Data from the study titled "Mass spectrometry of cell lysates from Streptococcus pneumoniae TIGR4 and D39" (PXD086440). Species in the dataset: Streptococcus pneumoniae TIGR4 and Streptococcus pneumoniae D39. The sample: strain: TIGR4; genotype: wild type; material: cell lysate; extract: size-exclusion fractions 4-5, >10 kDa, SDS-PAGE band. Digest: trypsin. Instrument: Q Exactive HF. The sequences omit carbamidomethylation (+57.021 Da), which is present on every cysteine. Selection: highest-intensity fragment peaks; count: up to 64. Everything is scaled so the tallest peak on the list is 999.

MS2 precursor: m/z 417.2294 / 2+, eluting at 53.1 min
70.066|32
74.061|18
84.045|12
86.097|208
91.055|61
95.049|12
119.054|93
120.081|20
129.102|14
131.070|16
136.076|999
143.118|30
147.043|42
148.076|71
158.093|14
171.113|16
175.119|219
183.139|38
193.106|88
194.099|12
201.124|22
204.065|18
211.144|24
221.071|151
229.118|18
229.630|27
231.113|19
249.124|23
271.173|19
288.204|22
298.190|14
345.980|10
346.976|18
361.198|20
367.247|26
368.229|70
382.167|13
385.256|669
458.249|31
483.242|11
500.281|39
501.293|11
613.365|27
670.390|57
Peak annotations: 70.07 immonium P, 86.10 immonium L/I, 136.08 immonium Y, 143.12 int. GL-CO, 158.09 y1-NH3+, 171.11 int. GL, 175.12 y1+, 201.12 int. LD-CO, 211.14 int. PL, 229.12 int. LD, 271.17 y2-NH3+, 288.20 y2+, 367.25 y3-H2O+, 368.23 y3-NH3+, 385.26 y3+, 500.28 y4+, 613.37 y5+, 670.39 y6+
Sequences that fit:
1. YGLDPLR [99%]
Modifications: none | Chemical formula: C38H60N10O11 | Calculated mass: 832.4443 Da | Explained intensity: 74% | Bond coverage: 6 of 6 | Observed mass: 832.444 Da